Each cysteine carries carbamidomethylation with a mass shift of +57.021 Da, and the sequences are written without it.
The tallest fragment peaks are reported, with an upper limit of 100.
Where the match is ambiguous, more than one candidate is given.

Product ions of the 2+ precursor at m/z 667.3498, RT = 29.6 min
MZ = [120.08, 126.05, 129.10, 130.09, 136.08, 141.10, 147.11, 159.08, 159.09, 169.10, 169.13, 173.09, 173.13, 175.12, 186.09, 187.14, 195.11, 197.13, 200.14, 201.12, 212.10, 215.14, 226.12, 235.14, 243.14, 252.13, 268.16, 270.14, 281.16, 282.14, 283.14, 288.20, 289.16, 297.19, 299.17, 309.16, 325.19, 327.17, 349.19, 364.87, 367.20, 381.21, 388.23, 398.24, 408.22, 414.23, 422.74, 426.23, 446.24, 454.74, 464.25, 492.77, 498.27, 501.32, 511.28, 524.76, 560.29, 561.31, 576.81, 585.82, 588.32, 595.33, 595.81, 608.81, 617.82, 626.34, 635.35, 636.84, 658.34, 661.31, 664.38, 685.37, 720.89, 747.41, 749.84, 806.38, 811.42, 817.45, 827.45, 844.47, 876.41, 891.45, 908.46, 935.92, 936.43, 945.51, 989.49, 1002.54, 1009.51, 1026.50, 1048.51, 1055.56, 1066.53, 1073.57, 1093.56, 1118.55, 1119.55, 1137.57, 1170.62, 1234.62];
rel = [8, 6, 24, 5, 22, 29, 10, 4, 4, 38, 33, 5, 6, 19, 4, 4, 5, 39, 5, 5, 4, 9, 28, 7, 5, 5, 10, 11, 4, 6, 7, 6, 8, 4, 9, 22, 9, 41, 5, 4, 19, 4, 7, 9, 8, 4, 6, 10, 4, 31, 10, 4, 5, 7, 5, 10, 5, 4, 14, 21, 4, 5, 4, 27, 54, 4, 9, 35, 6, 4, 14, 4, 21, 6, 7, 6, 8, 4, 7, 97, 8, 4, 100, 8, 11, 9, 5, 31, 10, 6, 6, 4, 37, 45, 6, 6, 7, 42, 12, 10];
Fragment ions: y(1) 175.12, y(2) 289.16, y(3) 388.23, y(4) 501.32, y(5) 664.38, y(6) 811.42, y(7) 908.46, y(7)++ 454.74, y(8) 1009.51, y(9) 1066.53, y(10) 1137.57, y(11) 1234.62, y(11)++ 617.82, b(2) 197.13, b(3) 268.16, b(4) 325.19, b(5) 426.23, y(6)-CH4SO 747.41, y(7)-CH4SO 844.47, y(7)-CH4SO++ 422.74, y(8)-CH4SO 945.51, y(9)-CH4SO 1002.54, y(9)-H2O++ 524.76, y(10)-CH4SO 1073.57, y(10)-H2O 1119.55, y(11)-CH4SO 1170.62, y(11)-CH4SO++ 585.82, y(11)-H2O++ 608.81, b(5)-H2O 408.22, a(2) 169.13, a(4) 297.19, a(5) 398.24, parent-CH4SO++ 635.35, parent-H2O++ 658.34, PAG internal 226.12, PAGT internal 327.17, imm Y 136.08
Ranked matches:
1. VPAGTPM[Oxidation]YLVNR: 0.99
Chemical formula: C59H96N16O17S
Monoisotopic mass: 1332.6860 Da
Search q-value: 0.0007
Observed mass: 1332.685 Da

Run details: The peptides come from proteins digested with trypsin. Note that the data were acquired on Q Exactive HF with HCD fragmentation.